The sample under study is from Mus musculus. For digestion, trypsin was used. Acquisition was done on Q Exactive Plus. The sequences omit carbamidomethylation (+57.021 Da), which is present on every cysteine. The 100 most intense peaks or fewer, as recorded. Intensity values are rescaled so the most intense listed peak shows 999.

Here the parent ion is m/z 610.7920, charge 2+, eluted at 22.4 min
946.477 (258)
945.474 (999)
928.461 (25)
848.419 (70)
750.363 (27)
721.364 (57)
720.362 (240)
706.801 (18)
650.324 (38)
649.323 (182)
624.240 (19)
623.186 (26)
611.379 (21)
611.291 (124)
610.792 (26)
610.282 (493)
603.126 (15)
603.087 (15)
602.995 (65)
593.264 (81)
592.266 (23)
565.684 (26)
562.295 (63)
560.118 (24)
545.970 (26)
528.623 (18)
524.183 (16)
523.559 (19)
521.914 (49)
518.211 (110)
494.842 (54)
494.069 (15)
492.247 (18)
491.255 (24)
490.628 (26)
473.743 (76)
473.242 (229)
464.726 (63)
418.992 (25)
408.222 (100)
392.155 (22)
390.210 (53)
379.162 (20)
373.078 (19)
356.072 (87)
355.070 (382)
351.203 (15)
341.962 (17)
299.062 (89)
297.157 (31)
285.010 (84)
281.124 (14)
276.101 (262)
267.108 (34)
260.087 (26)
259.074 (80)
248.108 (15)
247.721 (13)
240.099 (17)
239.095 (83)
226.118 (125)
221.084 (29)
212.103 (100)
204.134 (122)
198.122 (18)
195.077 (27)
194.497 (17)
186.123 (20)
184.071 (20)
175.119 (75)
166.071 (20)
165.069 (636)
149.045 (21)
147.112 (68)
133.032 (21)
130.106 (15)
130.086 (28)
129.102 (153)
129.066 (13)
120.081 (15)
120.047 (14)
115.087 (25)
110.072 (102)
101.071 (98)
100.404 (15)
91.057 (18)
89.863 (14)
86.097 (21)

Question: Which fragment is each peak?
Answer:
y1	175.119
y3	390.210
y4	491.255
y5	562.295
y6	649.323
y7	720.362
y8	848.419
y9	945.474
y9++	473.242
b2	276.101
y9-NH3++	464.726
b2-CH4SO	212.103
b2-NH3	259.074
a1	120.047
a2	248.108
precursor++	610.792
internal QP-CO	198.122
internal QP	226.118
internal PQA	297.157
immonium Q	101.071
y9++ iso1	473.743
y6 iso1	650.324
y7 iso1	721.364
y9 iso1	946.477

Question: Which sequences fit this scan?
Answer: M(+15.99)QPQASATSQR (confidence 90%)

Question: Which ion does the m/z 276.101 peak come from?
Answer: m/z 276.101 represents b2, namely the first 2 residues (MQ), charge 1+.